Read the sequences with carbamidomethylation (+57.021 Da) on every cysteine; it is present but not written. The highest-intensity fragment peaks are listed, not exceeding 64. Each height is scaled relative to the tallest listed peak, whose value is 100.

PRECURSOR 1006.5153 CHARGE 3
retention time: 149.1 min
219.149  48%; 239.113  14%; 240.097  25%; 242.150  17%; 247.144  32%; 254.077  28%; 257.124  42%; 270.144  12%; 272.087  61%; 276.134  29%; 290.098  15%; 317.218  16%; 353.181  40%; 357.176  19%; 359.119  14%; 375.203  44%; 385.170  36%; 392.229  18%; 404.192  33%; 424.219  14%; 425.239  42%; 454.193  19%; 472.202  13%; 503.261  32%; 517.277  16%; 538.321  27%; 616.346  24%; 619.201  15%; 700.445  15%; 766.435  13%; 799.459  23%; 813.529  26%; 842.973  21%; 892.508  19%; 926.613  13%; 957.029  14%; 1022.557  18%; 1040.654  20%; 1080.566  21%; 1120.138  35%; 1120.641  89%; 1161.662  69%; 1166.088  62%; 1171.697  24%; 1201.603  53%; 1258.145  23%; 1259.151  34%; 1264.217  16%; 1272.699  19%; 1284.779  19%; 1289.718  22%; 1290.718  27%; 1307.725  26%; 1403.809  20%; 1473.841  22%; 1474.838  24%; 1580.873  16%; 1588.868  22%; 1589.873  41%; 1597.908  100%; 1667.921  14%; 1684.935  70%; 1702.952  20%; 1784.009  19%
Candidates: {"VFQQLAGDDMEVSPSELMNILNRIIGK": "99%"}
Modified residues: none; Elemental formula: C131H217N35O42S2; Monoisotopic mass: 3016.5362 Da; Matched intensity: 51%; Backbone bonds with an ion: 17 of 26; Residues whose order the peaks leave open: V1-F2, G7-D9, P14-E16, N22-I24, I25-K27
Interpreted peaks: a2 (219.149), internal-QL (242.150), b2 (247.144), internal-QQ (257.124), internal-FQ (276.134), y3 (317.218), internal-LAGD (357.176), internal-AGDD (359.119), b3 (375.203), internal-FQQ (404.192), b4 (503.261), internal-FQQL (517.277), b5 (616.346), y6 (700.445), y14^2 (799.459), y7 (813.529), y15^2 (842.973), y16^2 (892.508), y8 (926.613), y17^2 (957.029), y18^2 (1022.557), y9 (1040.654), y21^2 (1166.088), y10 (1171.697), y22^2 (1201.603), y23^2 (1258.145), y11 (1284.779), y14-NH3 (1580.873), y14 (1597.908), y15-NH3 (1667.921), y15 (1684.935), y16 (1784.009)

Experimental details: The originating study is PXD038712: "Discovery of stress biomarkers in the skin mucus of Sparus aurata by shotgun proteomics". The sample was prepared from Sparus aurata. Sample conditions: material: skin mucus; treatment: hypoxia. Enzyme: trypsin. The peptides were measured on Q Exactive.